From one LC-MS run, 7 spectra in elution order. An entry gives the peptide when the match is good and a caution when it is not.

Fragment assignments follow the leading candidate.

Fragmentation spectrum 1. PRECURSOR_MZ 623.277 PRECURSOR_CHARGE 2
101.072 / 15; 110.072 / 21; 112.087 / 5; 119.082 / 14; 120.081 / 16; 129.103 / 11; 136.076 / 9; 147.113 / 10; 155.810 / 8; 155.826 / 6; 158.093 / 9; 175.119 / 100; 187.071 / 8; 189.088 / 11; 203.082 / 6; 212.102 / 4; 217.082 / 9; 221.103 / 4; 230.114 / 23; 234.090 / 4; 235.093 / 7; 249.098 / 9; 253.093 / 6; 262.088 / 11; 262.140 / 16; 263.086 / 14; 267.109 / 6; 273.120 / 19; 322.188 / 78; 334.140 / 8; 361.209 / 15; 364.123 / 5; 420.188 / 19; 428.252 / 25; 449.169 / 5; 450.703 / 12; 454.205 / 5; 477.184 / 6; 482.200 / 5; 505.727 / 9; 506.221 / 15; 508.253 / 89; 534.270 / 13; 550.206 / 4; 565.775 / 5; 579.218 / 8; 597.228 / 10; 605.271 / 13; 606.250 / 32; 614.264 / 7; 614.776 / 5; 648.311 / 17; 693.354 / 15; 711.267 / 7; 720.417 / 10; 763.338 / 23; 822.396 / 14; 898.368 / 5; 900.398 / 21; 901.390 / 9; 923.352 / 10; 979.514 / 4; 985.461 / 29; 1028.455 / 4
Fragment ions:
y1 175.119
y2 322.188
y6 763.338
imm. H 110.072
y7 900.398
y3-NH3 420.188
y5 648.311
imm. F 120.081
y8-NH3++ 506.221
imm. Q 101.072
y4 534.270
y7++ 450.703
a2 189.088
b5 597.228
b8 923.352
y1-NH3 158.093
b2 217.082
y8-H2O++ 505.727
b5-H2O 579.218
b6 711.267
int HD 253.093
a4 454.205
imm. R-NH3 112.087
b4 482.200
y8 1028.455
int NP 212.102
Rank 1: SEQHDNPDFR as its M+1 isotope [90%]
Modifications: none
Formula: C51H73N17O20

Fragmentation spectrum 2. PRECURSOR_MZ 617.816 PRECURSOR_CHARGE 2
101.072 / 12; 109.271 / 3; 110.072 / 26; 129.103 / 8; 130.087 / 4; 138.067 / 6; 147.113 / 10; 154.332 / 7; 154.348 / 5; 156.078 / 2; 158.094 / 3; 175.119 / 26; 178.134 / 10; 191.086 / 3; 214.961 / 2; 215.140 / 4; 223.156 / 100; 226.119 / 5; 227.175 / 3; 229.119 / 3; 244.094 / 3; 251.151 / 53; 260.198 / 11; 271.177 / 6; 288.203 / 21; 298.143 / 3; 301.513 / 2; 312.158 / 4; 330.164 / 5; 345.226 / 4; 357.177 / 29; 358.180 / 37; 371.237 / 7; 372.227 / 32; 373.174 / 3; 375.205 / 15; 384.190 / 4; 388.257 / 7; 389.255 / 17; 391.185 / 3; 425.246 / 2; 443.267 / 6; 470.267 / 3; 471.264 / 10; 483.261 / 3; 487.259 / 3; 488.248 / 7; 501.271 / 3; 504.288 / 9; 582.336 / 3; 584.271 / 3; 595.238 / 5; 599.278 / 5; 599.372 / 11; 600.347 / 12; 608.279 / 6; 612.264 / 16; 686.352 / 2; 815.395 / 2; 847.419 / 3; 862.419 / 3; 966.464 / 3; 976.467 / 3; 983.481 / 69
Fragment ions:
a2 223.156
y9 983.481
b2 251.151
b7-H2O++ 358.180
y3 372.227
imm. H 110.072
int PAENAE 612.264
imm. Q 101.072
y1 147.113
y1-H2O 129.103
int PQ 226.119
y1-NH3 130.087
int PAE 298.143
int EN 244.094
b8 862.419
y9-NH3 966.464
y4 501.271
y4-H2O 483.261
y6 686.352
y7 815.395
Rank 1: HIPAENAEPQK as its M+1 isotope [99%]
Modifications: none
Formula: C53H84N16O18

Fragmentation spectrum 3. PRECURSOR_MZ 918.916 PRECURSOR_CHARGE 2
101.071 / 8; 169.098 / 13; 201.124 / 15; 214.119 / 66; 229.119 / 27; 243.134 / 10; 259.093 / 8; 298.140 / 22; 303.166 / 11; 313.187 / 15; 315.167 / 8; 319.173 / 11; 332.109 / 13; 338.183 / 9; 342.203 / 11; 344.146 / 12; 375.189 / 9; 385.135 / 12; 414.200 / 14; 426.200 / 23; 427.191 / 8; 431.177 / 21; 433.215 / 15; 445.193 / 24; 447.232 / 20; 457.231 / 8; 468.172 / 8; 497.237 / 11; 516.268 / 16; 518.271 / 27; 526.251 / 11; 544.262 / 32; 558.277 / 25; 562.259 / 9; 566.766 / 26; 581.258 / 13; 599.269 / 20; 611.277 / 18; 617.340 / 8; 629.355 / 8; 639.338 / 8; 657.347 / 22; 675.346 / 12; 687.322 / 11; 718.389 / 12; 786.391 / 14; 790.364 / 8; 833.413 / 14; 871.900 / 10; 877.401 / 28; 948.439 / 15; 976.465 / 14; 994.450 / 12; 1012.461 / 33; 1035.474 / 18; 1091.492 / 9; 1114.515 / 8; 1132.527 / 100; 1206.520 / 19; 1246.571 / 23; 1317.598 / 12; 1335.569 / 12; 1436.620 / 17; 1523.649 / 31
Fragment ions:
b2 214.119
y14 1523.649
y8 877.401
int SDLE 445.193
y11 1206.520
y13 1436.620
b3 313.187
y4 433.215
y9 976.465
y12 1335.569
y6 675.346
y10 1091.492
y5 562.259
y7 790.364
Rank 1: VNVSTEDDVSDLESGNR as its M+1 isotope [99%]
Modifications: none
Formula: C72H118N22O34

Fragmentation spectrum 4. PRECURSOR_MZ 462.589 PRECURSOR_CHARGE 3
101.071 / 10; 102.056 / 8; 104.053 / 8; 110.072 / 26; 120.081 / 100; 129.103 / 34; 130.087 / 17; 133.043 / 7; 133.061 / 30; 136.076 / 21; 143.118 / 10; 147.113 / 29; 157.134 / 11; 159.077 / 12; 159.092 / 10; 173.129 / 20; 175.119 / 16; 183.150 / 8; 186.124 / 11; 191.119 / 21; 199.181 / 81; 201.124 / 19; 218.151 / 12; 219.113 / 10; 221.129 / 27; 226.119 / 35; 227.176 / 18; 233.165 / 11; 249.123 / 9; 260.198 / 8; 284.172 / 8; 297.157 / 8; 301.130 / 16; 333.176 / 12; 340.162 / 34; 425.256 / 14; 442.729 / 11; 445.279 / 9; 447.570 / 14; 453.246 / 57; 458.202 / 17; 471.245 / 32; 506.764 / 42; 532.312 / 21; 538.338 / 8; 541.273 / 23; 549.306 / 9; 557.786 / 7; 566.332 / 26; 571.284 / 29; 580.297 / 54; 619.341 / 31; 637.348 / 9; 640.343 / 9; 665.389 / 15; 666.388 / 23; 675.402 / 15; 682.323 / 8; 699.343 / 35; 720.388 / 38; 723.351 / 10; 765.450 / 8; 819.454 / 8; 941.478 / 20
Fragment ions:
imm. F 120.081
a2 199.181
y10++ 580.297
y9++ 506.764
y6 699.343
y5 571.284
b2 227.176
y4 458.202
y1 175.119
y8++ 442.729
imm. Q 101.071
imm. E 102.056
Rank 1: LIFQGKQLED(-h2o)GR [65%]; LIFQGKQLE(-h2o)DGR [20%]
Too few site-determining ions to place the modification firmly.

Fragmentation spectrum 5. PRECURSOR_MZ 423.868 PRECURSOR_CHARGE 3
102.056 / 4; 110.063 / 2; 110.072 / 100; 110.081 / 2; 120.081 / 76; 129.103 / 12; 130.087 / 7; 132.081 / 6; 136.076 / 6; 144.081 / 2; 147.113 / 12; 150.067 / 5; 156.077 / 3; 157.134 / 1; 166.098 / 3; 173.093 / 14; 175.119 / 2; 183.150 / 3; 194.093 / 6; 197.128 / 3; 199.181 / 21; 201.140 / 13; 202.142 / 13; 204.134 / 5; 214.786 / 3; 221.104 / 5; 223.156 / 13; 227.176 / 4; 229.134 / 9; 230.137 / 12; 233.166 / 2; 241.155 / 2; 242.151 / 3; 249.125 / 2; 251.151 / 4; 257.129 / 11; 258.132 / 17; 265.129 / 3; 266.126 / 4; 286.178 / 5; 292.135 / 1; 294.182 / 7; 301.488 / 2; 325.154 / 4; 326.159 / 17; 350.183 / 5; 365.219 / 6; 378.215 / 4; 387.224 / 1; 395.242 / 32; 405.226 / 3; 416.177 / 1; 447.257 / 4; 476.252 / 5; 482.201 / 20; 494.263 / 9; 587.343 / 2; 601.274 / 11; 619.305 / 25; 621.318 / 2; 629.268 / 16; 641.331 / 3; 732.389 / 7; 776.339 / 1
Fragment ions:
imm. H 110.072
imm. F 120.081
b4 482.201
b5 629.268
y1 147.113
y1-H2O 129.103
a5 601.274
y4 494.263
y2 294.182
y1-NH3 130.087
y3 365.219
y4-H2O 476.252
imm. E 102.056
b2 266.126
y5 641.331
b6 776.339
Rank 1: (cam)-AHTDFFEAFK [45%]; AH(cam)TDFFEAFK [30%]
Too few site-determining ions to place the modification firmly.

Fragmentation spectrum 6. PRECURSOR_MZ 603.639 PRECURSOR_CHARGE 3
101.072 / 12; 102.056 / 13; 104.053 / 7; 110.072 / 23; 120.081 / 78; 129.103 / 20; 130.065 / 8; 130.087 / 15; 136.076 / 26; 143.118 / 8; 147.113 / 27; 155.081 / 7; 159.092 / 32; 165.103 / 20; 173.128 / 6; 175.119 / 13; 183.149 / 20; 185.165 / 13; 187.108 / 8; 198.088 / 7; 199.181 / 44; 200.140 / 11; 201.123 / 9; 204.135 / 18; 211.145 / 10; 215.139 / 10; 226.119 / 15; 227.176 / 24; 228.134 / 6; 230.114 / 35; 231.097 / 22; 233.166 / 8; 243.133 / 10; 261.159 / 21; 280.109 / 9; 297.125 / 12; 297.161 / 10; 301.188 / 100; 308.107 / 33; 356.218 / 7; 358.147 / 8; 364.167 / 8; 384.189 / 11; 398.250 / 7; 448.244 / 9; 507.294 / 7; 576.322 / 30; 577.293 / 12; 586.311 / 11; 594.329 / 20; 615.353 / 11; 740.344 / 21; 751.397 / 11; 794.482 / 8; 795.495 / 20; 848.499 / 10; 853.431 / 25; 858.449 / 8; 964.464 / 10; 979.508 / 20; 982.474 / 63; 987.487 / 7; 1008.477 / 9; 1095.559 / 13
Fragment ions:
y3 301.188
imm. W 159.092
y1 147.113
a2 183.149
y1-H2O 129.103
b6 594.329
y2 204.135
y1-NH3 130.087
imm. E 102.056
imm. Q 101.072
y6 615.353
int PQAS 384.189
b2 211.145
b10 1008.477
y2-NH3 187.108
y8 858.449
imm. M 104.053
b5 507.294
y9 987.487
Rank 1: PLPQASPMEGWNTVPGK [99%]
Modifications: none
Formula: C81H125N21O24S

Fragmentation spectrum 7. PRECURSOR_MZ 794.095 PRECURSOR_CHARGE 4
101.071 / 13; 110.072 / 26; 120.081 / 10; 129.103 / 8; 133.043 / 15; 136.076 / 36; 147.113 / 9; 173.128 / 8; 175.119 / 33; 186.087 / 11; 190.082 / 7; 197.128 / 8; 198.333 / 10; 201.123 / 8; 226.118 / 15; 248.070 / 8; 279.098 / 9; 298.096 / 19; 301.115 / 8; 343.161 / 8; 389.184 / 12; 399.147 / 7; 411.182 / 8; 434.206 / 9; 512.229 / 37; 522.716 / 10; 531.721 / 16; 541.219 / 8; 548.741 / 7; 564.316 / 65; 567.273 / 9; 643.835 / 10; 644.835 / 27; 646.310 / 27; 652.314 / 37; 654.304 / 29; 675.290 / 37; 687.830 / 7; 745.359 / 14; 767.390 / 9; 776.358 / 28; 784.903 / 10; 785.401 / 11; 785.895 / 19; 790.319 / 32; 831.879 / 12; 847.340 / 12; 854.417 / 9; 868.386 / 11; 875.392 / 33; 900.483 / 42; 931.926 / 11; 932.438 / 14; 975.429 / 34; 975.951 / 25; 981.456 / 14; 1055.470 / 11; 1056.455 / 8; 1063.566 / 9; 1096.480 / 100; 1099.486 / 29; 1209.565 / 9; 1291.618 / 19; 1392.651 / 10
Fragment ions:
y9 1096.480
y5 652.314
b4 512.229
b5 675.290
imm. Y 136.076
y15++ 875.392
b6 790.319
imm. H 110.072
b2 298.096
b9++ 531.721
imm. C(cam) 133.043
imm. Q 101.071
b7 847.340
y14++ 831.879
y16++ 931.926
y18++ 1055.470
y7 868.386
int GQ 186.087
imm. F 120.081
b9-H2O++ 522.716
int YD 279.098
y10 1209.565
y1 147.113
int SL 201.123
y1-H2O 129.103
int DGQ 301.115
int C(cam)HI 411.182
int SC(cam) 248.070
int SL-CO 173.128
b3 399.147
y9++ 548.741
Rank 1: HC(cam)TLYDGQSC(cam)SLSGVC(cam)HIPMSEPFC(cam)TK as its M+2 isotope [99%]
Modifications: carbamidomethylation on C2, carbamidomethylation on C10, carbamidomethylation on C16 and carbamidomethylation on C25
Formula: C132H203N37O44S5

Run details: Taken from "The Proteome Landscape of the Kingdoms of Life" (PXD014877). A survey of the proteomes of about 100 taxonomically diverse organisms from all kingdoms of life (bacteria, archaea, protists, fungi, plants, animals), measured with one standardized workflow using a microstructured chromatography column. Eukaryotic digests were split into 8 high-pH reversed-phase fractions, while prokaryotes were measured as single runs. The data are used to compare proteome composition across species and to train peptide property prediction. Sample details: organism: Gallus gallus; fraction: high-pH fraction 7. Digestion protease: trypsin. Spectra from Q Exactive, fragmentation method HCD.